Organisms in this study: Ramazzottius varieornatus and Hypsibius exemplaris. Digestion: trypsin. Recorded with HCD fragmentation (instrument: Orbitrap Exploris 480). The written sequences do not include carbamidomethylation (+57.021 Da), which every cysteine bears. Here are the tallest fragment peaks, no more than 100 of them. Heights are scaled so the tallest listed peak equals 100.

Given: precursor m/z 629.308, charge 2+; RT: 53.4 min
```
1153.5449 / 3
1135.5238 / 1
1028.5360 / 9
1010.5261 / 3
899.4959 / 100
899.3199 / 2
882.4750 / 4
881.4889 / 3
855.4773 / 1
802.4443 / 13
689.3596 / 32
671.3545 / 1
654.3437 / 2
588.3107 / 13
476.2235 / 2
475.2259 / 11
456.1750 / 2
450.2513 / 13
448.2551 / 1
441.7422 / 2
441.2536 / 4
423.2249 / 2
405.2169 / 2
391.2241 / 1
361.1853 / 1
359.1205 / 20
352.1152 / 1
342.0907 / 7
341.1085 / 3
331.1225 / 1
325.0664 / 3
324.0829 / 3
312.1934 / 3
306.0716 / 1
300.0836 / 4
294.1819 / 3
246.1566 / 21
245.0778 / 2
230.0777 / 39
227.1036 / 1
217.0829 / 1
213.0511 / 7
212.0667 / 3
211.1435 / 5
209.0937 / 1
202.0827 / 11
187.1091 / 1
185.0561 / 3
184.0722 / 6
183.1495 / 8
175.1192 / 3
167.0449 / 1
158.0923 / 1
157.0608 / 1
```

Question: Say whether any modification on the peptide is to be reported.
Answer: No, none to report.

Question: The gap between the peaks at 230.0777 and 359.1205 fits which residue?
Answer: Observed 129.0428, residue mass 129.0426, matched to glutamate (E).

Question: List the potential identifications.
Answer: NDEPLTINDAR - almost certain

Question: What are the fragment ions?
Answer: 158.0923 = y1-NH3 | 175.1192 = y1 | 183.1495 = internal PL-CO | 202.0827 = a2 | 209.0937 = internal EP-H2O | 211.1435 = internal PL | 212.0667 = b2-H2O | 213.0511 = b2-NH3 | 217.0829 = internal DE-CO | 227.1036 = internal EP | 230.0777 = b2 | 245.0778 = internal DE | 246.1566 = y2 | 294.1819 = internal PLT-H2O | 312.1934 = internal PLT | 331.1225 = a3 | 341.1085 = b3-H2O | 342.0907 = b3-NH3 | 359.1205 = b3 | 361.1853 = y3 | 441.7422 = y8-NH3²⁺ | 450.2513 = y8²⁺ | 456.1750 = b4 | 475.2259 = y4 | 588.3107 = y5 | 654.3437 = internal PLTIND | 671.3545 = y6-H2O | 689.3596 = y6 | 802.4443 = y7 | 881.4889 = y8-H2O | 882.4750 = y8-NH3 | 899.4959 = y8 | 1010.5261 = y9-H2O | 1028.5360 = y9

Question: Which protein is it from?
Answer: Ig-like domain-containing protein (BV898_04183, A0A1W0X3V1, Hypsibius exemplaris), residues 42 to 52.

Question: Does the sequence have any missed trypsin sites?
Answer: There are none.

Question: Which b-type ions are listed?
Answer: b2, b3 and b4.